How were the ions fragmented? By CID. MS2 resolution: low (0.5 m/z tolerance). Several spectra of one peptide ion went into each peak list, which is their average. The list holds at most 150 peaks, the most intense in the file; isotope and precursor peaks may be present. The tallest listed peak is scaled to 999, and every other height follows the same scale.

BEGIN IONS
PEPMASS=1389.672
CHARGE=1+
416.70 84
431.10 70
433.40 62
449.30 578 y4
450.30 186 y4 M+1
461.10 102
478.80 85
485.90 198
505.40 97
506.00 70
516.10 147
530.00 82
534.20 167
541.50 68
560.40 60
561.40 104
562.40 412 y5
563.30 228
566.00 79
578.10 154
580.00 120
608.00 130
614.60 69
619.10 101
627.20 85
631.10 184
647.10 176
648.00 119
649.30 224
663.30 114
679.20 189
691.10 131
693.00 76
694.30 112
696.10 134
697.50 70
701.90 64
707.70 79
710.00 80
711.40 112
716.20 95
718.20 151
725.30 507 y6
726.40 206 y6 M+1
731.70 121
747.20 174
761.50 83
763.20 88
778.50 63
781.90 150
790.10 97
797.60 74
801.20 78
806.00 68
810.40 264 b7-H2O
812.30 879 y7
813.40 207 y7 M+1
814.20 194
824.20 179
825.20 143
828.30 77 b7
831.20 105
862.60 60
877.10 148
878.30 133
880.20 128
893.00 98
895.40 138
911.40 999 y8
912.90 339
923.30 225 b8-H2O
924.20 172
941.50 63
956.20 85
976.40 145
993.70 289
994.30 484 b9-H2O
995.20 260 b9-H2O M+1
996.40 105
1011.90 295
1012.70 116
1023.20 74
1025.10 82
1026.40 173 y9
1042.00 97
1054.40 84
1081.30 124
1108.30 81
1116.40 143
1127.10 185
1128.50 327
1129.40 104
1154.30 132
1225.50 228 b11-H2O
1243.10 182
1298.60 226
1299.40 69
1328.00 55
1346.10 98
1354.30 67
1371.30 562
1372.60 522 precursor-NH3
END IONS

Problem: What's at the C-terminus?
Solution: Lysine (K).

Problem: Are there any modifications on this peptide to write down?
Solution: Yes - carbamidomethylation on C10.

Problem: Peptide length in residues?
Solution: 12 residues in total.

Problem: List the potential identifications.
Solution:
* VYTDVSYLAC[+57.0215]AK (99%)